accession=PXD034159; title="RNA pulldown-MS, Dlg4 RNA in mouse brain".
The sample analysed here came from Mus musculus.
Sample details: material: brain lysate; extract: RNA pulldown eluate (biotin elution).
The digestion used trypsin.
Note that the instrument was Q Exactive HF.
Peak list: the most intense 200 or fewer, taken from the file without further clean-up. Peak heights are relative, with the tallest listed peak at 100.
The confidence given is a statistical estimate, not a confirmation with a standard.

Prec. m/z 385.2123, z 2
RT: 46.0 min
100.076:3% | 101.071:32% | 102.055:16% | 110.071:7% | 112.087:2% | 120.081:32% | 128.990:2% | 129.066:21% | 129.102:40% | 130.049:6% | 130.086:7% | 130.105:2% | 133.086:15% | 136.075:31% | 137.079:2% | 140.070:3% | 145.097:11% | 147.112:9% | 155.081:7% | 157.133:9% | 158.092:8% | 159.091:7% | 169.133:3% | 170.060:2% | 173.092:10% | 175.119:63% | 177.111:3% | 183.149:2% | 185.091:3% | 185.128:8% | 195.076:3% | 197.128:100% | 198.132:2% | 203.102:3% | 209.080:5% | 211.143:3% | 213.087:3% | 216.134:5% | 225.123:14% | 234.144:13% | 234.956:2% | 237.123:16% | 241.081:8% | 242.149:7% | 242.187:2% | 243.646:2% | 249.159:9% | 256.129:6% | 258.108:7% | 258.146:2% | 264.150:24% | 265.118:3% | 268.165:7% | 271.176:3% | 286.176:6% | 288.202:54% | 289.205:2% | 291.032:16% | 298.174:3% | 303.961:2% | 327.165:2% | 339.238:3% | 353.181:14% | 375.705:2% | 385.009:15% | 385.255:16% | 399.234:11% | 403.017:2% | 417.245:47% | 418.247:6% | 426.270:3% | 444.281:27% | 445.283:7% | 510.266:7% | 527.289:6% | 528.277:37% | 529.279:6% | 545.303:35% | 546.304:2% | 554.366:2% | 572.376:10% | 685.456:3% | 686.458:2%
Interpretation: SPAPELR
Posterior probability: 0.95
Modifications: none
Calculated monoisotopic mass: 768.4130 Da
Precursor error: -3.8 ppm
Share of listed intensity explained: 24%
Backbone bonds with an ion: 5 of 6
Protein: cDNA sequence BC034090 (BC034090, A0A087WP46)
Location: 390-396
Protein's organism: Mus musculus
Order not fixed by the main ion series: S1-P2
Ion assignments: 102.055 imm. E, 112.087 imm. R-NH3, 158.092 y_1-NH3+, 175.119 y_1+, 185.091 b_2+, 256.129 b_3+, 271.176 y_2-NH3+, 288.202 y_2+, 289.205 y_2+ isotope, 353.181 b_4+, 399.234 y_3-H2O+, 417.245 y_3+, 418.247 y_3+ isotope